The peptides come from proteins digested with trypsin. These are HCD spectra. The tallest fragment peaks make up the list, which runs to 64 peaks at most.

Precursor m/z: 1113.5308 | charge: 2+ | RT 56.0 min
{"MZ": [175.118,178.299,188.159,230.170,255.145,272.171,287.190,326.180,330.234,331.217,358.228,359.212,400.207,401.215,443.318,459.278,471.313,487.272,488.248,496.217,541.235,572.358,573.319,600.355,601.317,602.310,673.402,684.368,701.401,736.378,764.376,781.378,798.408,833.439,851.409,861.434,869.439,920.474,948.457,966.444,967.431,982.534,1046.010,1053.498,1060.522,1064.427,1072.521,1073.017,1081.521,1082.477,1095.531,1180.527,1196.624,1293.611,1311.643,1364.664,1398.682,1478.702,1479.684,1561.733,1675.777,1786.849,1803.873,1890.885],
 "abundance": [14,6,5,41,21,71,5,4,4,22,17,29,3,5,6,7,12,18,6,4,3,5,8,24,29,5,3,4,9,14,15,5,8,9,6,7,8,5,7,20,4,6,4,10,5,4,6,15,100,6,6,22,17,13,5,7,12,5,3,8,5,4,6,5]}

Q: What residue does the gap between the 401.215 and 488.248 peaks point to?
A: The observed gap, 87.033, agrees with the residue mass of serine (S), 87.032.

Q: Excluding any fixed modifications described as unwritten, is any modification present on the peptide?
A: Yes, this peptide carries a TMT 6/10/11-plex tag on the N-terminus and oxidation on M12.

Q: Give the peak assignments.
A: 175.118 -> y1, 230.170 -> intact tag, 255.145 -> y2-NH3, 272.171 -> y2, 331.217 -> a1, 359.212 -> b1, 401.215 -> y3, 459.278 -> a2, 487.272 -> b2, 488.248 -> y4, 573.319 -> a3, 601.317 -> b3, 684.368 -> y6-CH4SO, 736.378 -> a4, 764.376 -> b4, 798.408 -> y7-CH4SO, 851.409 -> b5, 966.444 -> b6, 982.534 -> y9-CH4SO, 1064.427 -> b7-NH3, 1180.527 -> b8, 1196.624 -> y11-CH4SO, 1293.611 -> b9, 1364.664 -> b10, 1398.682 -> y13-CH4SO, 1478.702 -> b11, 1561.733 -> b12-CH4SO, 1890.885 -> b15-CH4SO

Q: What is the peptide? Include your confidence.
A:
1. [TMT6plex]-EQNYSDDVLANM[Oxidation]ISEPR, probability 99%

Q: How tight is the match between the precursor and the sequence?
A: Referenced to the computed m/z of 1113.5309, the error is -0.1 ppm.

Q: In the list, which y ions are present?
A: y1, y2, y3 and y4.

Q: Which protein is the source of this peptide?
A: Amyloid-beta precursor protein (APP, P05067, Homo sapiens), residues 569 to 585; number of other genes with the same peptide: 1.